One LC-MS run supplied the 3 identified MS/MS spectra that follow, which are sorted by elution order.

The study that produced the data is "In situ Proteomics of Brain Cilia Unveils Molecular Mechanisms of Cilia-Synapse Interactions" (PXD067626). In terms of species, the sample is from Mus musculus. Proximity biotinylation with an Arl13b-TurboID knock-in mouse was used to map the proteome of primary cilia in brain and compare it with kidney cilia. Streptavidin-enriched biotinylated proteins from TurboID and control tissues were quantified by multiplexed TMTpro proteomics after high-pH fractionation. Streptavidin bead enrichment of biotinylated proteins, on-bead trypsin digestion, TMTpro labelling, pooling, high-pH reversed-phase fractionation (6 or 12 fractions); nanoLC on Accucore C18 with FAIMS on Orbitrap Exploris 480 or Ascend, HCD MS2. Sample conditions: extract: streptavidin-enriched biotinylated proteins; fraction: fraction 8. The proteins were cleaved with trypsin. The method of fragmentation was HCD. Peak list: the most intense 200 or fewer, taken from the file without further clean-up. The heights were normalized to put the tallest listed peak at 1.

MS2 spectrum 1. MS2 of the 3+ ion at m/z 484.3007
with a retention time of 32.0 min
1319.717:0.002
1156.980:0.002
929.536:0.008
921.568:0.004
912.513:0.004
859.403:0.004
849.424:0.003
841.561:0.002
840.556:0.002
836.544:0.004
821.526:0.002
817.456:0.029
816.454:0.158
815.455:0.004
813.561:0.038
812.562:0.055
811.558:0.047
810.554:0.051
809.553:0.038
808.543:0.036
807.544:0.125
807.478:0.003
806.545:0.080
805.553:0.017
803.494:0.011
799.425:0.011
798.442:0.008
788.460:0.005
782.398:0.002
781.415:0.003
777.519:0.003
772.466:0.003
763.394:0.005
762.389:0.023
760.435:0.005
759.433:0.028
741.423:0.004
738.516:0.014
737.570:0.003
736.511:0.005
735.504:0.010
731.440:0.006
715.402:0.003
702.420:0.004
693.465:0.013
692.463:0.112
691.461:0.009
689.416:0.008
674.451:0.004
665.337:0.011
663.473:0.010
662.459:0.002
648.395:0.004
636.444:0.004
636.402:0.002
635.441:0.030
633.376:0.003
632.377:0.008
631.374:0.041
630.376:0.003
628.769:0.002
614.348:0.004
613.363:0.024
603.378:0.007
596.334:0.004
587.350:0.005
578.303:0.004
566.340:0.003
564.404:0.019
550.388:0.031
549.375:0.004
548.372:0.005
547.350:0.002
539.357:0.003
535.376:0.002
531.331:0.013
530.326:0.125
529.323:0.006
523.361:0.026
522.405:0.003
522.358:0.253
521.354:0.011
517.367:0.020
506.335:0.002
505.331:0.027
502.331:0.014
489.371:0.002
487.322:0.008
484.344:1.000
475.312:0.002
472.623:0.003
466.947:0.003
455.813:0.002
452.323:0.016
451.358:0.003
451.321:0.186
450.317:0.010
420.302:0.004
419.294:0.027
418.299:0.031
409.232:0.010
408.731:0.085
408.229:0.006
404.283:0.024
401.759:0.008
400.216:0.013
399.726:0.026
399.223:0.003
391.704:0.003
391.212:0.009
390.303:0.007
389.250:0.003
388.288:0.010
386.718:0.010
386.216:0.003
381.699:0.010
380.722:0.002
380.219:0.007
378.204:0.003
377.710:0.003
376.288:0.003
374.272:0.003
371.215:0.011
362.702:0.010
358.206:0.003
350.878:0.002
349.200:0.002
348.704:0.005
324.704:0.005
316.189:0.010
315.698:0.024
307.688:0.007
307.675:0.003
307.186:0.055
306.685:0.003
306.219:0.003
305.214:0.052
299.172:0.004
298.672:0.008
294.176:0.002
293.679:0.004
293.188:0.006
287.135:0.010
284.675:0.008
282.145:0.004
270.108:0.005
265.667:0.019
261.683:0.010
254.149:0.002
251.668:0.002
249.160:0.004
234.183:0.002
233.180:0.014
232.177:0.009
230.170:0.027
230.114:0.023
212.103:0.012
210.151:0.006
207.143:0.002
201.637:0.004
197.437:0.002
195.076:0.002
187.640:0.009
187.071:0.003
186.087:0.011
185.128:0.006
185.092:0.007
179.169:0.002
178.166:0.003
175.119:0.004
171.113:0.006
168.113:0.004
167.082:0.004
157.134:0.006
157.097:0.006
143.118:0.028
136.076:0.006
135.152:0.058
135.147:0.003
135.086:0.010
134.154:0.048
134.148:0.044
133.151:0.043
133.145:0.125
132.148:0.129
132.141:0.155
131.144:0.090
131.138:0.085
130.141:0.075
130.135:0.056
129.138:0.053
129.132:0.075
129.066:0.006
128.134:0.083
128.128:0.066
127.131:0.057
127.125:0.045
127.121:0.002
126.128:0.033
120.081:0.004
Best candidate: (tmtpro)-PQTQGLAK(tmtpro)
How sure: 0.99
Chemical formula: C52[13C]14H113N13[15N]4O18 | Mass error: +0.1 ppm
Peak annotations: y2 = 522.358 | y1 = 451.321 | b5 = 816.454 | tag reporter = 132.141 | tag reporter = 132.148 | tag reporter = 133.145 | b2 = 530.326 | y4 = 692.463 | tag reporter = 131.144 | tag reporter = 131.138 | tag reporter = 128.134 | tag reporter = 130.141 | tag reporter = 129.132 | tag reporter = 128.128 | tag reporter = 135.152 | tag reporter = 127.131 | tag reporter = 130.135 | tag reporter = 129.138 | cleaved tag = 305.214 | tag reporter = 134.154 | tag reporter = 127.125 | tag reporter = 134.148 | tag reporter = 133.151 | b3 = 631.374 | tag reporter = 126.128 | y3 = 635.441 | b5 iso1 = 817.456 | b4 = 759.433 | int(GL-CO) = 143.118 | y2-NH3 = 505.331 | y2 iso1 = 523.361 | b3-H2O = 613.363 | int(QT) = 230.114 | y1 iso1 = 452.323 | a2 = 502.331 | int(TQGL) = 400.216 | y4 iso1 = 693.465 | b2 iso1 = 531.331 | int(QT-H2O) = 212.103 | y5-NH3 = 803.494 | b5-NH3 = 799.425 | int(QG) = 186.087 | int(TQG) = 287.135 | y2^2 = 261.683 | b3 iso1 = 632.377 | b5-H2O = 798.442 | b6 = 929.536 | a3 = 603.378 | int(GL) = 171.113 | int(LA-CO) = 157.134 | a4 = 731.440 | int(LA) = 185.128 | b4 iso1 = 760.435 | a5 = 788.460 | y4-H2O = 674.451 | int(QGL) = 299.172 | b6-NH3 = 912.513 | b3-NH3 = 614.348 | b4-H2O = 741.423 | y3 iso1 = 636.444 | y6 = 921.568 | a1 = 374.272 | tag reporter = 135.147 | b3 iso2 = 633.376 | cleaved tag iso1 = 306.219 | tag reporter = 127.121 | y2-NH3 iso1 = 506.335

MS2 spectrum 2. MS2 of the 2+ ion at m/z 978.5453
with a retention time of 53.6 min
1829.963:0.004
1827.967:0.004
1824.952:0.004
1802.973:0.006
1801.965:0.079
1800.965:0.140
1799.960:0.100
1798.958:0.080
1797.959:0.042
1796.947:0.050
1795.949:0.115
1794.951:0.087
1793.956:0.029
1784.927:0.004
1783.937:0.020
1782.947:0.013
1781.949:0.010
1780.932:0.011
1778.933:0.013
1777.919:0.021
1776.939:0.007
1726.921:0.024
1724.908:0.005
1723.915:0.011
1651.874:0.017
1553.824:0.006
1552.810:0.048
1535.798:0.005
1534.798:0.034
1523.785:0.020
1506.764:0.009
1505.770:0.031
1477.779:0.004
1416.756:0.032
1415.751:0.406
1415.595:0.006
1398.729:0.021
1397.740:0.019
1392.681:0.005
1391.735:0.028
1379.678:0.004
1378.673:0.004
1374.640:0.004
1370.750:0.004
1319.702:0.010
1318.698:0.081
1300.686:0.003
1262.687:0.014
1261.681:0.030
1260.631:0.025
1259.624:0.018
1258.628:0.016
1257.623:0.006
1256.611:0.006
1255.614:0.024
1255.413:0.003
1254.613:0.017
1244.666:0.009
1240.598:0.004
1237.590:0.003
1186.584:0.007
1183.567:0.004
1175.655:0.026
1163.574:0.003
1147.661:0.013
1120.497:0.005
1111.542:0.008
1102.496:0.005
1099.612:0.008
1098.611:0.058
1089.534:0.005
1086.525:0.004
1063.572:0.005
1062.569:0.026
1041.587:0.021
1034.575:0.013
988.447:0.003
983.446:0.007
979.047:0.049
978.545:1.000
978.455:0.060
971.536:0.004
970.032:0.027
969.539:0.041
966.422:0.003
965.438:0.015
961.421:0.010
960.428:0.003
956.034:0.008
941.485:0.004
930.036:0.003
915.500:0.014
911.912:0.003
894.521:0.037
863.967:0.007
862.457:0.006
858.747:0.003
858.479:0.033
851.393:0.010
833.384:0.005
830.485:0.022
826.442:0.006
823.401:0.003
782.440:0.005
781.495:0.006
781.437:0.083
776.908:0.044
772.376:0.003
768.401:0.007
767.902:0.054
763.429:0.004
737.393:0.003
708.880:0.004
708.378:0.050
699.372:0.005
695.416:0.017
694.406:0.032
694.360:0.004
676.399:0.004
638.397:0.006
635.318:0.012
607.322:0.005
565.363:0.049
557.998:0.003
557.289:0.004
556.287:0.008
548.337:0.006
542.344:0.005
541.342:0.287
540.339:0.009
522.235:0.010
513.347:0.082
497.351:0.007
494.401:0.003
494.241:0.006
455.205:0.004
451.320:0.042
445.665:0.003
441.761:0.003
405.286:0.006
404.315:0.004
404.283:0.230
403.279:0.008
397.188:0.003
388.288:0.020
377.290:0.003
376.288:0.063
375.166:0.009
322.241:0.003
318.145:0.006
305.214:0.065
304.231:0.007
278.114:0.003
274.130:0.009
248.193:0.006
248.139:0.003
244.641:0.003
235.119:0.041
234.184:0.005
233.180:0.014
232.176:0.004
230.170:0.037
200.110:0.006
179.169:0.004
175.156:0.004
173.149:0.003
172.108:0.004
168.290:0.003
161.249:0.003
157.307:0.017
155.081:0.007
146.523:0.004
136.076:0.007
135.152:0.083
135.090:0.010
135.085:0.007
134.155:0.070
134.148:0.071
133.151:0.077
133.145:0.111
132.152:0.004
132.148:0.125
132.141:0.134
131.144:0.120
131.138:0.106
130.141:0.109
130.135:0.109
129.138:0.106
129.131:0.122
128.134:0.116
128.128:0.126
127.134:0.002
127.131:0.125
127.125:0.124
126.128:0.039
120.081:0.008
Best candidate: (tmtpro)-VHPGYGFLSENK(tmtpro)
How sure: 0.99
Chemical formula: C78[13C]14H140N18[15N]4O24 | Mass error: -0.1 ppm
Peak annotations: precursor^2 = 978.545 | y10 = 1415.751 | b2 = 541.342 | b1 = 404.283 | tag reporter = 132.141 | tag reporter = 128.128 | tag reporter = 132.148 | tag reporter = 127.131 | tag reporter = 127.125 | tag reporter = 129.131 | tag reporter = 131.144 | tag reporter = 128.134 | tag reporter = 133.145 | tag reporter = 130.141 | tag reporter = 130.135 | tag reporter = 131.138 | tag reporter = 129.138 | y4 = 781.437 | tag reporter = 135.152 | a2 = 513.347 | y9 = 1318.698 | tag reporter = 133.151 | tag reporter = 134.148 | tag reporter = 134.155 | cleaved tag = 305.214 | a1 = 376.288 | y7 = 1098.611 | y11-H2O^2 = 767.902 | y10^2 = 708.378 | y2 = 565.363 | precursor^2 iso1 = 979.047 | y11 = 1552.810 | y11^2 = 776.908 | y1 = 451.320 | int(HP) = 235.119 | precursor-H2O^2 = 969.539 | tag reporter = 126.128 | y5 = 894.521 | y11-H2O = 1534.798 | b5 = 858.479 | y3 = 694.406 | y10 iso1 = 1416.756 | b11 = 1505.770 | y8 = 1261.681 | b10 = 1391.735 | precursor-H2O^2 iso1 = 970.032 | b8 = 1175.655 | b7 = 1062.569 | a5 = 830.485 | y6 = 1041.587 | y10-NH3 = 1398.729 | y10-H2O = 1397.740 | y3 iso1 = 695.416 | b6 = 915.500 | y8 iso1 = 1262.687 | a8 = 1147.661 | a7 = 1034.575 | int(PGYGFL) = 635.318 | int(PGYGF) = 522.235 | y9 iso1 = 1319.702 | b9-H2O = 1244.666 | int(PGYG) = 375.166 | b11 iso1 = 1506.764 | Imm-F = 120.081 | y7 iso1 = 1099.612 | int(PG) = 155.081 | Imm-Y = 136.076 | y11-H2O^2 iso1 = 768.401 | b1 iso1 = 405.286 | y11 iso1 = 1553.824 | int(PGY) = 318.145 | b3 = 638.397 | y2-NH3 = 548.337 | y10-H2O^2 = 699.372 | b7 iso1 = 1063.572 | y4 iso1 = 782.440 | b2 iso1 = 542.344 | y11-H2O iso1 = 1535.798 | tag reporter = 132.152 | a11 = 1477.779 | y4-H2O = 763.429 | y3-H2O = 676.399 | y10^2 iso1 = 708.880 | int(HPGY) = 455.205 | y9-H2O = 1300.686 | a1 iso1 = 377.290 | int(GYG) = 278.114 | tag reporter = 127.134

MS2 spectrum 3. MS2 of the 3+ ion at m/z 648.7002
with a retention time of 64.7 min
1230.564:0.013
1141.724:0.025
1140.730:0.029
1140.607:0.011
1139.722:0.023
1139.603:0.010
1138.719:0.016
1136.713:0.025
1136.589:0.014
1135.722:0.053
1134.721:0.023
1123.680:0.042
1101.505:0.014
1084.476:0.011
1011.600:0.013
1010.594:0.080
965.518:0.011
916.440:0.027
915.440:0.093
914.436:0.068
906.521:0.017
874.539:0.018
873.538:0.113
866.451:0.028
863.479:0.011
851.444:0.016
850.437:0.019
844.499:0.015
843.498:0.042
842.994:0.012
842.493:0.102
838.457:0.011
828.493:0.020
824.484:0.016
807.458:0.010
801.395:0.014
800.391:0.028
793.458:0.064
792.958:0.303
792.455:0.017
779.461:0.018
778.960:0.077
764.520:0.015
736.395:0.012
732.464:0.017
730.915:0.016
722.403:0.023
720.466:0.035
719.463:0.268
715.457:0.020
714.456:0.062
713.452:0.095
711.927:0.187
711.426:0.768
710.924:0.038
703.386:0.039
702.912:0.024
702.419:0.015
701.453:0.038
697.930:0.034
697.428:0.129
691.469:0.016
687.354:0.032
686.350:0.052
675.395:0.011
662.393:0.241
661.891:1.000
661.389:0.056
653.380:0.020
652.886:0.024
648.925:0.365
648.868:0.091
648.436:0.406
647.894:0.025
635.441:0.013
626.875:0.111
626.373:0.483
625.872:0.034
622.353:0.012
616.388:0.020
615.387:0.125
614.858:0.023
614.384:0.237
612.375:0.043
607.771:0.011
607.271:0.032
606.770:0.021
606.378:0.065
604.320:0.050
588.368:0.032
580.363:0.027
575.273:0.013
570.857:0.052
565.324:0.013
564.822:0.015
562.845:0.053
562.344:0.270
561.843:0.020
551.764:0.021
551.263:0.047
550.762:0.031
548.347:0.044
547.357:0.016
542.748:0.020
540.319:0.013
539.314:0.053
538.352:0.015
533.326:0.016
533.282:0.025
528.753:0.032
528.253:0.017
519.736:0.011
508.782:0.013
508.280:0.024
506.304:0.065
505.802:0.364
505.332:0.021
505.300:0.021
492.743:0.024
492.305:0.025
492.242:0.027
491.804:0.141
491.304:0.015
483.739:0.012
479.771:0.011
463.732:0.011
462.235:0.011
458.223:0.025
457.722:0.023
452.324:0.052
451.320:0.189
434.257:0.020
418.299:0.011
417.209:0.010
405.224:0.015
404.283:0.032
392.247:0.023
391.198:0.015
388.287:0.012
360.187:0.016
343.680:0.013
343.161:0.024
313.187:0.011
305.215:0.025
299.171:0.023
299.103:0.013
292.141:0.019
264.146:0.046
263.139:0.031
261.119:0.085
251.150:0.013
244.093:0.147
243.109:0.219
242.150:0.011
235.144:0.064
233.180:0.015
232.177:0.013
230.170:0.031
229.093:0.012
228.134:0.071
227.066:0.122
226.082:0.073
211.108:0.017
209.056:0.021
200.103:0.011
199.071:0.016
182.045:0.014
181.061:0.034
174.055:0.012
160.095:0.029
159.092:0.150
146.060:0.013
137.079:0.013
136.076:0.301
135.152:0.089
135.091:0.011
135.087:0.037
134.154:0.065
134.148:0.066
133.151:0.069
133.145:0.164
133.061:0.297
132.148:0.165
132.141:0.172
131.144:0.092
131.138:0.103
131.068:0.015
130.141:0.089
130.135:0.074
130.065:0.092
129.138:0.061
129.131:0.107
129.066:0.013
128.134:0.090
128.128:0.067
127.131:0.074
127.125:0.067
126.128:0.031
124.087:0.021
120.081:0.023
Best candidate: (tmtpro)-VTTLPGHIQAVYVQN
How sure: 0.99
Chemical formula: C82[13C]7H143N21[15N]2O25 | Mass error: -0.7 ppm
Peak annotations: b10^2 = 661.891 | b11^2 = 711.426 | b9^2 = 626.373 | b7^2 = 505.802 | b12^2 = 792.958 | Imm-Y = 136.076 | b8^2 = 562.344 | b4 = 719.463 | b10^2 iso1 = 662.393 | y2-H2O = 243.109 | b11^2 iso1 = 711.927 | tag reporter = 132.141 | tag reporter = 132.148 | tag reporter = 133.145 | y2-NH3 = 244.093 | b6 = 873.538 | b9^2 iso1 = 626.875 | tag reporter = 129.131 | tag reporter = 131.138 | b13^2 = 842.493 | tag reporter = 131.144 | tag reporter = 128.134 | tag reporter = 130.141 | tag reporter = 135.152 | y2 = 261.119 | b7 = 1010.594 | tag reporter = 127.131 | tag reporter = 130.135 | int(VQ) = 228.134 | tag reporter = 133.151 | tag reporter = 128.128 | tag reporter = 127.125 | tag reporter = 134.148 | b3 = 606.378 | tag reporter = 134.154 | b7^2 iso1 = 506.304 | int(VY-CO) = 235.144 | b12^2 iso1 = 793.458 | tag reporter = 129.138 | b8^2 iso1 = 562.845 | int(PGHIQA) = 604.320 | b8 = 1123.680 | b4-H2O = 701.453 | b4 iso1 = 720.466 | b3-H2O = 588.368 | b1 = 404.283 | int(VY) = 263.139 | tag reporter = 126.128 | cleaved tag = 305.215 | int(PGHIQ) = 533.282 | y3-NH3 = 343.161 | b11-NH3^2 = 702.912 | b10-H2O^2 = 652.886 | int(QAV) = 299.171 | b2 = 505.332 | int(PGH) = 292.141 | b6 iso1 = 874.539 | b14^2 = 906.521 | y3 = 360.187 | a4 = 691.469 | int(LPGH) = 405.224 | int(YVQ) = 391.198 | b11-H2O^2 = 702.419 | int(HI) = 251.150 | Imm-Y iso1 = 137.079 | b7 iso1 = 1011.600 | b13^2 iso1 = 842.994 | int(QA) = 200.103 | int(QAVY) = 462.235 | int(IQA) = 313.187 | int(IQ) = 242.150